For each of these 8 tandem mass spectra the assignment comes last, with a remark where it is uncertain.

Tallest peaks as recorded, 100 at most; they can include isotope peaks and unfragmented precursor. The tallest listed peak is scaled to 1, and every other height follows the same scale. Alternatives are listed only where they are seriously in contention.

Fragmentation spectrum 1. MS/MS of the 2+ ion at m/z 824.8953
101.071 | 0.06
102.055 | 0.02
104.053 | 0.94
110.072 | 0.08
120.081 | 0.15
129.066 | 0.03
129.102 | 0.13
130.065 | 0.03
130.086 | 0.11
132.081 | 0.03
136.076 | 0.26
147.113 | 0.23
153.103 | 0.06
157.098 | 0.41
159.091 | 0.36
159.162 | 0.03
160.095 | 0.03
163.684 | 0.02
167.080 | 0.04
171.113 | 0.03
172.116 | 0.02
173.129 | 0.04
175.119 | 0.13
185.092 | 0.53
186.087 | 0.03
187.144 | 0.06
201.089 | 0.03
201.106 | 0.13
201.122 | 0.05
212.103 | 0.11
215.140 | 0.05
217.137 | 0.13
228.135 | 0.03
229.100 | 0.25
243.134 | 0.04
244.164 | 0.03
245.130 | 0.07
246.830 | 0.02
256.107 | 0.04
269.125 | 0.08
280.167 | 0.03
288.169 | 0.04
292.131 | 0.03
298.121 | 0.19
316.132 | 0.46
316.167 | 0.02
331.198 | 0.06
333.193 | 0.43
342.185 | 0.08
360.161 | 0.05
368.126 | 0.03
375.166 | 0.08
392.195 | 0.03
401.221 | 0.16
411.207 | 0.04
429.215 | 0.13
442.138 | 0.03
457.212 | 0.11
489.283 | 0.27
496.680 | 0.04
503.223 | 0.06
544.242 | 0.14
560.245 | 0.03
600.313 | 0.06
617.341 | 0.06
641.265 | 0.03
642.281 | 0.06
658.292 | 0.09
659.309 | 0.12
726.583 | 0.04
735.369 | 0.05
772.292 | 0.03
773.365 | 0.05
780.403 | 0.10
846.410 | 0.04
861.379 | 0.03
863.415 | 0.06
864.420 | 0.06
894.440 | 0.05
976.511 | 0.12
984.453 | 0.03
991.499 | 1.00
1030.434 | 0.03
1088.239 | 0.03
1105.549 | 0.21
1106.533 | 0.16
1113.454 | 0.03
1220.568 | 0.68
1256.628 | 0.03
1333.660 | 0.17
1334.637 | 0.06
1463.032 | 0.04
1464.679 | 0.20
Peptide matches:
  SPMIDNPNYQGVWK (confidence 0.99)
PTMs: none
Elemental formula: C74H109N19O22S
Monoisotopic mass: 1647.7715 Da
Error: +2.7 ppm
Explained intensity: 79%
Cleavages seen: 11 of 13
Taxon: Danio rerio
What each peak is:
- Imm-Q, 101.071
- Imm-M, 104.053
- y1-H2O, 129.102
- y1-NH3, 130.086
- Imm-Y, 136.076
- y1, 147.113
- a2, 157.098
- Imm-W, 159.091
- Imm-W iso1, 160.095
- b2-H2O, 167.080
- b2, 185.092
- int(QG), 186.087
- int(PM-CO), 201.106
- int(NP), 212.103
- int(MI-CO), 217.137
- int(PM), 229.100
- int(MI), 245.130
- int(YQ), 292.131
- b3-H2O, 298.121
- b3, 316.132
- y2-NH3, 316.167
- y2, 333.193
- int(PMI), 342.185
- int(MID), 360.161
- int(PNY), 375.166
- a4, 401.221
- b4-H2O, 411.207
- b4, 429.215
- int(PMID), 457.212
- y4, 489.283
- int(PNYQ), 503.223
- b5, 544.242
- int(PNYQG), 560.245
- y5-NH3, 600.313
- y5, 617.341
- b6-NH3, 641.265
- b6, 658.292
- int(PNYQGV), 659.309
- y6, 780.403
- y7, 894.440
- y8, 991.499
- y9, 1105.549
- y10, 1220.568
- y11, 1333.660
- y12, 1464.679

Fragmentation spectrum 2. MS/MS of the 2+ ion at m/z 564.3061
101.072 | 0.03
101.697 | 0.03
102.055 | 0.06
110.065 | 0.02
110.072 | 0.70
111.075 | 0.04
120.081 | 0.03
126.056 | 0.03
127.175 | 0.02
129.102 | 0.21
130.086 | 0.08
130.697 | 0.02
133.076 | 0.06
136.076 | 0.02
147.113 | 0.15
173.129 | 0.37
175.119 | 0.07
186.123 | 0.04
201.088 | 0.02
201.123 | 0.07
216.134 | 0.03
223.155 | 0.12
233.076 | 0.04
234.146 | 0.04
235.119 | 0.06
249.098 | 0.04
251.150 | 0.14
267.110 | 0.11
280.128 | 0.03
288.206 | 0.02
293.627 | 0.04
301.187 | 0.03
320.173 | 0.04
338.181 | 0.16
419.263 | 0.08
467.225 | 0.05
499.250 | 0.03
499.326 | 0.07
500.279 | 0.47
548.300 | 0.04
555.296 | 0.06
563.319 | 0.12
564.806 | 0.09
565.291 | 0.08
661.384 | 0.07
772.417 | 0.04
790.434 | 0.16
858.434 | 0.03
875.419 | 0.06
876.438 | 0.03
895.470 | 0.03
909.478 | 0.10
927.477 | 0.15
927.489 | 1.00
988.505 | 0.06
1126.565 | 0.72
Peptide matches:
  SIHELEK(+57.02)SK (confidence 0.75)
What each peak is:
- Imm-E, 102.055
- Imm-H, 110.072
- Imm-H iso1, 111.075
- y1-H2O, 129.102
- y1-NH3, 130.086
- y1, 147.113
- a2, 173.129
- b2, 201.123
- y2-H2O, 216.134
- int(IH-CO), 223.155
- y2, 234.146
- int(HE-H2O), 249.098
- int(IH), 251.150
- int(HE), 267.110
- b3-H2O, 320.173
- b3, 338.181
- y3, 419.263
- b4, 467.225
- y4, 548.300
- prec-H2O 2+, 555.296
- y5, 661.384
- y6-H2O, 772.417
- y6, 790.434
- y7-H2O, 909.478
- y7, 927.489

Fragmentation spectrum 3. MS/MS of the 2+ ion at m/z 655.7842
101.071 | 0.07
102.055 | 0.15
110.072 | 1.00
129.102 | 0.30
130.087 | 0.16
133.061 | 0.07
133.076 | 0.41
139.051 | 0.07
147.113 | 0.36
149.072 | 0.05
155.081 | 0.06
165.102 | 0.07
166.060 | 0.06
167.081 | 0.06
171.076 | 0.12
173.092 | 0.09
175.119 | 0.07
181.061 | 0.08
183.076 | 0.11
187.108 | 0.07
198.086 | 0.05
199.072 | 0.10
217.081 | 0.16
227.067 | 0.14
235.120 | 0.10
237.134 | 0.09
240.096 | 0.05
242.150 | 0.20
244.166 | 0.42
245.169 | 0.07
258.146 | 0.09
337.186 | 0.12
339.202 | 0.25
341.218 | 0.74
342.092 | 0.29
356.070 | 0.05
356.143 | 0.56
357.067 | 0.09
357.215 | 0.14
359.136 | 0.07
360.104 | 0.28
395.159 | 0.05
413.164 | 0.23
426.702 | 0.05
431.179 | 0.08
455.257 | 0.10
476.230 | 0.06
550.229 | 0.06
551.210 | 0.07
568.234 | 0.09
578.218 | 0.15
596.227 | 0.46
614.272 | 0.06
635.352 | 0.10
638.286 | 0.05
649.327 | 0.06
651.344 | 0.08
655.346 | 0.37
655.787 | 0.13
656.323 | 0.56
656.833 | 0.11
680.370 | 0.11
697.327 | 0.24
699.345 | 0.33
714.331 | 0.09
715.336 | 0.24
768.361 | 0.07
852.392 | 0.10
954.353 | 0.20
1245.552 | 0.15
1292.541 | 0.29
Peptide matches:
  EDDVHPM(+31.99)NPPK (confidence 0.90)
PTMs: dioxidation on M7
Elemental formula: C54H83N15O21S
Monoisotopic mass: 1309.5609 Da
Error: -5.4 ppm
Explained intensity: 46%
Cleavages seen: 7 of 10
What each peak is:
- a1, 102.055
- Imm-H, 110.072
- y1-H2O, 129.102
- y1-NH3, 130.087
- y1, 147.113
- a2, 217.081
- b2-H2O, 227.067
- int(HP), 235.120
- int(VH), 237.134
- y2, 244.166
- y2 iso1, 245.169
- y3, 341.218
- b3-H2O, 342.092
- b3, 360.104
- y7 2+, 426.702
- y4, 455.257
- y8 2+, 476.230
- a5, 568.234
- b5-H2O, 578.218
- b5, 596.227
- prec 2+, 655.787
- y6, 715.336
- y7, 852.392

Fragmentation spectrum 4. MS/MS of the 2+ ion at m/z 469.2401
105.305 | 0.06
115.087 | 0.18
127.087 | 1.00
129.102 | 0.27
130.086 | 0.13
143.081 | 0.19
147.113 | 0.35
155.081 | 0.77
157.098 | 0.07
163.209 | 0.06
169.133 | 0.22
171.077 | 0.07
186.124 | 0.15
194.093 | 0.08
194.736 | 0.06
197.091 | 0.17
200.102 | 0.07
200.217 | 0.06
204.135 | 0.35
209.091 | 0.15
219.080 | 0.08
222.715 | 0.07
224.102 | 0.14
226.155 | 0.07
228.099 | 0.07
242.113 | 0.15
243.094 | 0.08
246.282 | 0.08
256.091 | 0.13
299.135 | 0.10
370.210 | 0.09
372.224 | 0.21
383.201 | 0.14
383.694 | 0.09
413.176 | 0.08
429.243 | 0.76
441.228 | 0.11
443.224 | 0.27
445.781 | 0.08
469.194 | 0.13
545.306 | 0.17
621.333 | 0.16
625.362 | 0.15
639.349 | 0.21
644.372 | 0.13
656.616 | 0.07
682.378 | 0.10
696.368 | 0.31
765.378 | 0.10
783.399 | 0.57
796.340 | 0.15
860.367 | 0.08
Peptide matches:
  GPSGPP(+15.99)GPAGK (confidence 0.70)
What each peak is:
- a2, 127.087
- y1-H2O, 129.102
- y1-NH3, 130.086
- int(P(+15.99)G-CO), 143.081
- y1, 147.113
- b2, 155.081
- int(P(+15.99)G), 171.077
- y2-H2O, 186.124
- y2, 204.135
- b3-H2O, 224.102
- b3, 242.113
- b4, 299.135
- y4, 372.224
- y9-H2O 2+, 383.201
- y9-NH3 2+, 383.694
- y5, 429.243
- y7, 639.349
- y8, 696.368
- y9, 783.399

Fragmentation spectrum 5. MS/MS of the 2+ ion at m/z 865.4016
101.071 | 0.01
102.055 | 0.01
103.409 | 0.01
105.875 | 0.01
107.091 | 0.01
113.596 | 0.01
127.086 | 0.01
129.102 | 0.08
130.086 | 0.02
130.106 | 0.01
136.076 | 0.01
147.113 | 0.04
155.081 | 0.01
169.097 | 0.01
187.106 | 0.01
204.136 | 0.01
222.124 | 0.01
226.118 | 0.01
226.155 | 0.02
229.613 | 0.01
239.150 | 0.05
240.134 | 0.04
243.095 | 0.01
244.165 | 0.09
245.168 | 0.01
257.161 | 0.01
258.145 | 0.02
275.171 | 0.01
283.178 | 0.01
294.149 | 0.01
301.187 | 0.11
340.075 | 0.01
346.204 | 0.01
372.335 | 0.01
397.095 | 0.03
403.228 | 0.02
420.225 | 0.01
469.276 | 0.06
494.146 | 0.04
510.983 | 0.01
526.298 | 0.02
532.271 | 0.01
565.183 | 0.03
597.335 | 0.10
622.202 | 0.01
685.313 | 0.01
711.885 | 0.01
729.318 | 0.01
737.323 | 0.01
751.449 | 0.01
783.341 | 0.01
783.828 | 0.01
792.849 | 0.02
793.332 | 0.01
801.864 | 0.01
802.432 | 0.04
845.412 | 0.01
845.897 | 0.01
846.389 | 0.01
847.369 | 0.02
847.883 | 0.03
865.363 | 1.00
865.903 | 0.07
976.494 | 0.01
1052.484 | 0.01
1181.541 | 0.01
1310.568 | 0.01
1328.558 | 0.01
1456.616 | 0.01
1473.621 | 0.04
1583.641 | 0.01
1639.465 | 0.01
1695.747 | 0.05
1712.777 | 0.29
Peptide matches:
  QKYEEGQAELEGAQK with a sodium ion in place of a proton (+21.982 Da) (unlocalised) (confidence 0.90)
What each peak is:
- a1, 101.071
- Imm-E, 102.055
- y1-H2O, 129.102
- y1-NH3, 130.086
- y1-H2O iso1, 130.106
- Imm-Y, 136.076
- y1, 147.113
- b2-H2O, 239.150
- b2-NH3, 240.134
- b2, 257.161
- y2-NH3, 258.145
- y2, 275.171
- y3, 346.204
- y4, 403.228
- b3, 420.225
- y5, 532.271
- y13 2+, 737.323
- b14-H2O 2+, 783.341
- b14-NH3 2+, 783.828
- y14-NH3 2+, 792.849
- y10, 1052.484
- y11, 1181.541
- y12, 1310.568
- y13-NH3, 1456.616
- y13, 1473.621

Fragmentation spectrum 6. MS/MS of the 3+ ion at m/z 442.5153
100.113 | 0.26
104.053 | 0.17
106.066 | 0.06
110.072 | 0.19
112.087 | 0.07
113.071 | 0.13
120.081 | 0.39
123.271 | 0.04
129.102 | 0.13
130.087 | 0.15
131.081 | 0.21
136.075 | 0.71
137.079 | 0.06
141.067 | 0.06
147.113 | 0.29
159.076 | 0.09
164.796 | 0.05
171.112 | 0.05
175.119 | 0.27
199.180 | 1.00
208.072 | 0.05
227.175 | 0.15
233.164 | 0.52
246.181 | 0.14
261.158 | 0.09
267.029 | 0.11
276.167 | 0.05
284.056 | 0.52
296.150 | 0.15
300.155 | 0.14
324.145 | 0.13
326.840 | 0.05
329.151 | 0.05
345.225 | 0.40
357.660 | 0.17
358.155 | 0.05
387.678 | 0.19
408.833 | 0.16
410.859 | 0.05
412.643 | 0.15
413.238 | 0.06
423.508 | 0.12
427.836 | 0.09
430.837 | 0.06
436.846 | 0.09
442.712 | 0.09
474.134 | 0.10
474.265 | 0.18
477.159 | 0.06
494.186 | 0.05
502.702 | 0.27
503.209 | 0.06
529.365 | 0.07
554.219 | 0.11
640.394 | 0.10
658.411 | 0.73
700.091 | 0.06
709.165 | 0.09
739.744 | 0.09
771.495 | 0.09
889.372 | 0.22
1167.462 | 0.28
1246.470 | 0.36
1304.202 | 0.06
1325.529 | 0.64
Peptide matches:
  GTYDDYVEGLR + a calcium ion in place of two protons (+37.947 Da) (site open) (confidence 0.90)
Taxon: Danio rerio
What each peak is:
- Imm-R-NH3, 112.087
- a2, 131.081
- Imm-Y, 136.075
- Imm-Y iso1, 137.079
- b2-H2O, 141.067
- b2, 159.076
- y1, 175.119
- y3, 345.225
- y6 2+, 387.678
- y10 3+, 423.508
- prec-NH3 3+, 436.846
- y8-NH3 2+, 494.186
- y8 2+, 502.702
- y7, 889.372
- y9, 1167.462
- prec, 1325.529

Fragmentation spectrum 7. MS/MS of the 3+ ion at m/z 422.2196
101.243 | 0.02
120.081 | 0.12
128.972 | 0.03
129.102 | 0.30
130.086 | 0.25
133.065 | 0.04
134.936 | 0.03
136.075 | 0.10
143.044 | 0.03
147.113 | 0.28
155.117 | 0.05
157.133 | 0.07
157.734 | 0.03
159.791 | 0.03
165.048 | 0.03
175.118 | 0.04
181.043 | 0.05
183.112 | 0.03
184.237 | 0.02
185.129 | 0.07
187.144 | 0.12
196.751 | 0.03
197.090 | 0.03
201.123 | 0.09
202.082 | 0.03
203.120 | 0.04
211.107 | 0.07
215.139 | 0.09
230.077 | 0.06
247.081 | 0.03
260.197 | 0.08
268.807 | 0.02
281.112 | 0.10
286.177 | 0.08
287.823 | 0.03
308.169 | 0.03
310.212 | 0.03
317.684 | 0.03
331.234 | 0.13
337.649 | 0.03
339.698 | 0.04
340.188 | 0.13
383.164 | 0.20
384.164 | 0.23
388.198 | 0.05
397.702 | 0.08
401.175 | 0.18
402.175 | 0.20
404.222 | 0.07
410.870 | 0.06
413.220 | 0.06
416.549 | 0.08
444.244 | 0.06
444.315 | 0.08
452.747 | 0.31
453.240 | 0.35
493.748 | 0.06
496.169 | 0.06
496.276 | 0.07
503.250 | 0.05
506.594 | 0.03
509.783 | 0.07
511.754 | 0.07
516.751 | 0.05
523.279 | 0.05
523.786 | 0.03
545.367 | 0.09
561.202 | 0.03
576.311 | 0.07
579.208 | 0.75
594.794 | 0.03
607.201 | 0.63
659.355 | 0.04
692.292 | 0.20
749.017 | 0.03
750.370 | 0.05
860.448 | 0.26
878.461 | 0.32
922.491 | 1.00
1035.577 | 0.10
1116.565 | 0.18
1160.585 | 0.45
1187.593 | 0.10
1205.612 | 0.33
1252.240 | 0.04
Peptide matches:
  NDIPEITLALK, carrying a calcium ion in place of two protons (+37.947 Da) at an undetermined site (confidence 0.90)
What each peak is:
- y1-H2O, 129.102
- y1-NH3, 130.086
- y1, 147.113
- a2, 202.082
- b2, 230.077
- y2, 260.197
- int(TLA), 286.177
- y8 3+, 308.169
- y3, 331.234
- y7-H2O 2+, 404.222
- y7 2+, 413.220
- prec-NH3 3+, 416.549
- y4, 444.315
- y8-H2O 2+, 452.747
- y8-NH3 2+, 453.240
- y9-NH3 2+, 509.783
- y5, 545.367
- a5, 579.208
- b5, 607.201
- y8, 922.491
- y9, 1035.577

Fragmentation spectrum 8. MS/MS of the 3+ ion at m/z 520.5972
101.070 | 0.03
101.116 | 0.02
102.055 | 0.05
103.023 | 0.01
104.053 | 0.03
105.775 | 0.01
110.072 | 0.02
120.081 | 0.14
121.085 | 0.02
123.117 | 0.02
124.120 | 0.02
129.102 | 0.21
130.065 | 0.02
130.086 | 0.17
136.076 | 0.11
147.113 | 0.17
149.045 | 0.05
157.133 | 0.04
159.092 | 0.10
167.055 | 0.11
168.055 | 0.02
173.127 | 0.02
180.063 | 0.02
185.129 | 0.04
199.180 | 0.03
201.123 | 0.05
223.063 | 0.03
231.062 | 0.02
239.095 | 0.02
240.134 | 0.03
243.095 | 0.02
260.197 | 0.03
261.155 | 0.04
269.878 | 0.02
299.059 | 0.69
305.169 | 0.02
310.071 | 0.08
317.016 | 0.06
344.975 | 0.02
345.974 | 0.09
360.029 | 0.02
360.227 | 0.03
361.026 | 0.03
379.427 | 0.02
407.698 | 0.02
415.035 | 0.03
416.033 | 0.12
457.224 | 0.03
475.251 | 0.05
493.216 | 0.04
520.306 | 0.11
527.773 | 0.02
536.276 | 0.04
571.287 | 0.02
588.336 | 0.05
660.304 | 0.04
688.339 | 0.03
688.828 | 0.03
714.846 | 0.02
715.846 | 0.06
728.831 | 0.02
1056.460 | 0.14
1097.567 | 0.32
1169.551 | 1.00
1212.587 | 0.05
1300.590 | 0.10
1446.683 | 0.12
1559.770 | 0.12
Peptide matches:
  GSLLDDAGGWLDVNK (confidence 0.85)
PTMs: none
Elemental formula: C68H106N18O24
Monoisotopic mass: 1558.7627 Da
Error: +4.5 ppm
Explained intensity: 18%
Cleavages seen: 5 of 14
What each peak is:
- y1-H2O, 129.102
- y1-NH3, 130.086
- y1, 147.113
- Imm-W, 159.092
- b3-H2O, 240.134
- y2, 261.155
- y3, 360.227
- y4, 475.251
- y5, 588.336
- prec, 1559.770

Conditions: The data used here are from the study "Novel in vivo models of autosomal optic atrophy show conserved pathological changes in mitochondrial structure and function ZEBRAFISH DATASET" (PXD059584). The sample analysed here came from Danio rerio. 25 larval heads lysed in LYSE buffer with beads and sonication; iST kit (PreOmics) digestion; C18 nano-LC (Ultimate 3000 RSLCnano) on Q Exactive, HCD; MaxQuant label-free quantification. Protease: trypsin. Mass spectrometer used: Q Exactive. Processing: isotope clusters collapsed and converted to charge 1; other peaks left as measured.